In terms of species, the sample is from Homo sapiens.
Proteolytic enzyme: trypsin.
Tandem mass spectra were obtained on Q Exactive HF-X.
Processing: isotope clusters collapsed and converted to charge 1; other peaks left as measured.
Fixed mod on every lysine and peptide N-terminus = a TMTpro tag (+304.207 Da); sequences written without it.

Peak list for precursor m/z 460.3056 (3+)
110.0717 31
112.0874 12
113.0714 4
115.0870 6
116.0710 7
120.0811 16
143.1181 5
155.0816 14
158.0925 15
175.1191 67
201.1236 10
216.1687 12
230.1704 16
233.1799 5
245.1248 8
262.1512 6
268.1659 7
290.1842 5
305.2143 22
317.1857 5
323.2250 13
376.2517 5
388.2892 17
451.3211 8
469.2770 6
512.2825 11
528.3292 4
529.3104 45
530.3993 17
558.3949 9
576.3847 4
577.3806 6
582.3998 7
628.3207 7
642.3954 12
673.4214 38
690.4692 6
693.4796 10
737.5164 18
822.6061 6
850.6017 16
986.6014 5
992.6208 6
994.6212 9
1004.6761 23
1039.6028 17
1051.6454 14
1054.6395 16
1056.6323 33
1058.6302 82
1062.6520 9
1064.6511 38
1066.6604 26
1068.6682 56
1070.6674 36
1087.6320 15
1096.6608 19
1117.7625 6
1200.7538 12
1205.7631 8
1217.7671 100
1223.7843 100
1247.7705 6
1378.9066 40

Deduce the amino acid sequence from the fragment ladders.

Given a precursor m/z of 460.3056 and a charge of 3+, the neutral mass equals 1377.895 Da.

y ions in order from the C-terminus, measured from water plus a proton (19.018):
y1 175.1191: +156.1013 = R
y2 262.1512: +87.0321 = S
y? 529.3104: +267.1592 = residues left unassigned
y? 642.3954: +113.0850 = L/I
Remaining mass between the last y ion and MH+: 736.51 = K(+304.21) with the terminal +304.21

Starting from a proton (1.007), the b series reads from the N-terminus:
b1 737.5164: +736.5091 = K(+304.21) with the terminal +304.21
b2 850.6017: +113.0853 = L/I
b4 1004.6761: +154.0744 = perhaps G + P (order unknown)
b5 1117.7625: +113.0864 = L/I
MH+ - H2O - last b ion: 243.13 = perhaps R + S (order unknown)

These steps get as far as KL(154.0744 Da)LSR, leaving the gaps open. Leu and Ile weigh the same, so both are written L.

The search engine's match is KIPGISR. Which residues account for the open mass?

- PG: calculated 154.074, observed 154.0744
Whole peptide: calculated 1377.895 Da, measured 1377.895.

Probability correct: 95%
Ions assigned:
112.0874  immonium R-NH3
158.0925  y(1)-NH3
175.1191  y(1)
245.1248  y(2)-NH3
262.1512  y(2)
305.2143  tag ion
512.2825  y(5)-NH3
529.3104  y(5)
642.3954  y(6)
737.5164  b(1)
822.6061  a(2)
850.6017  b(2)
1004.6761  b(4)
1117.7625  b(5)
1378.9066  precursor